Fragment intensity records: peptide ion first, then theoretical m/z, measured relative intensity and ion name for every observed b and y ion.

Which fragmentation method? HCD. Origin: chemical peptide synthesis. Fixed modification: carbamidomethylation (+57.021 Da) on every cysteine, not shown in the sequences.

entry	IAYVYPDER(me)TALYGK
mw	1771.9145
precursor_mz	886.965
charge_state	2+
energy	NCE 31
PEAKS
1425.737	17 = y12
1406.731	2 = b12
1326.669	57 = y11
1293.647	2 = b11
1222.610	3 = b10
1163.605	100 = y10
1066.553	3 = y9
951.526	28 = y8
830.422	7 = y14^2
822.483	3 = y7
794.904	23 = y13^2
713.372	11 = y12^2
663.838	19 = y11^2
582.306	24 = y10^2
447.260	17 = b4
367.198	10 = y3
348.192	58 = b3
204.134	14 = y2
185.128	16 = b2
147.113	3 = y1

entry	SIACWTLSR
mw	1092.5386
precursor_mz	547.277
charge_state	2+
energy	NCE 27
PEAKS
893.430	100 = y7
822.393	35 = y6
662.362	44 = y5
503.761	1 = y8^2
476.283	21 = y4
447.219	11 = y7^2
432.191	3 = b4
411.700	12 = y6^2
375.235	7 = y3
272.160	12 = b3
262.151	7 = y2
201.123	43 = b2
175.119	3 = y1

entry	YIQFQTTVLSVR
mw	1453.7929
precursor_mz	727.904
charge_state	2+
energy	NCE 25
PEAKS
1178.653	58 = y10
1050.594	100 = y9
981.504	4 = b8
903.526	68 = y8
775.467	62 = y7
680.340	9 = b5
674.420	25 = y6
646.372	4 = y11^2
589.830	38 = y10^2
573.372	18 = y5
552.282	9 = b4
474.303	21 = y4
405.213	58 = b3
361.219	25 = y3
277.155	36 = b2
274.187	5 = y2
175.119	13 = y1

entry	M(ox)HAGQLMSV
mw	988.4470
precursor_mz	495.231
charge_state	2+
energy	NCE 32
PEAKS
872.375	4 = b8
785.343	25 = b7
654.303	100 = b6
541.219	62 = b5
436.691	3 = b8^2
413.160	5 = b4
356.139	15 = b3
336.159	4 = y3
327.655	4 = b6^2
285.102	19 = b2
271.113	5 = b5^2
205.118	94 = y2
118.086	34 = y1

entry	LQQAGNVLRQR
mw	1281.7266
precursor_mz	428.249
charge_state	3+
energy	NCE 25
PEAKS
585.329	16 = y10^2
521.299	100 = y9^2
457.270	21 = y8^2
421.751	8 = y7^2
370.208	1 = b3
242.150	13 = b2

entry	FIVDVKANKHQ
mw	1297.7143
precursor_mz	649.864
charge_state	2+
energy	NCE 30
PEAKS
1152.652	3 = b10
1038.569	51 = y9
1015.594	12 = b9
939.501	40 = y8
887.499	19 = b8
824.474	24 = y7
773.456	8 = b7
725.405	42 = y6
597.310	32 = y5
576.830	32 = b10^2
576.330	16 = y10^2
574.324	8 = b5
526.273	11 = y4
519.788	72 = y9^2
475.255	41 = b4
470.254	19 = y8^2
412.741	21 = y7^2
412.230	8 = y3
363.206	4 = y6^2
360.228	11 = b3
284.135	57 = y2
261.160	93 = b2
147.076	100 = y1

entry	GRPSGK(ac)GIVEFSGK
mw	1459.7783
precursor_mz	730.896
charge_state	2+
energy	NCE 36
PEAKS
1314.680	13 = b13
1257.659	12 = b12
1247.663	7 = y12
1170.627	17 = b11
1150.610	4 = y11
1063.578	1 = y10
1023.558	100 = b10
1006.557	3 = y9
894.516	34 = b9
836.451	6 = y8
795.447	46 = b8
682.363	32 = b7
666.346	10 = y6
625.342	11 = b6
624.335	7 = y12^2
585.817	1 = b11^2
567.277	17 = y5
512.283	8 = b10^2
455.236	1 = b5
447.761	12 = b9^2
438.235	32 = y4
398.227	22 = b8^2
341.685	12 = b7^2
291.166	65 = y3
214.130	15 = b2
204.134	55 = y2
147.113	28 = y1

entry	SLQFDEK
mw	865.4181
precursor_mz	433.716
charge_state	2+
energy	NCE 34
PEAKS
666.309	20 = y5
591.277	17 = b5
538.251	38 = y4
391.182	40 = y3
390.200	3 = y6^2
276.155	47 = y2
201.123	31 = b2
147.113	100 = y1

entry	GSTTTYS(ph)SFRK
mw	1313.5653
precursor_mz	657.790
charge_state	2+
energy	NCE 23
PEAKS
1168.467	14 = b10
1069.471	34 = y8
968.424	89 = y7
867.376	100 = y6
704.313	63 = y5
611.267	16 = b6
585.763	69 = y9^2
535.239	46 = y8^2
484.716	15 = y7^2
450.282	32 = y3
448.204	25 = b5
347.156	17 = b4
303.214	11 = y2
147.113	19 = y1

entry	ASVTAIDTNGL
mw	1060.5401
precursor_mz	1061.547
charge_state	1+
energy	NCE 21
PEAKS
930.453	55 = b10
873.431	86 = b9
804.410	29 = y8
759.388	51 = b8
703.362	33 = y7
658.341	60 = b7
632.325	41 = y6
543.314	100 = b6
519.241	26 = y5
430.230	16 = b5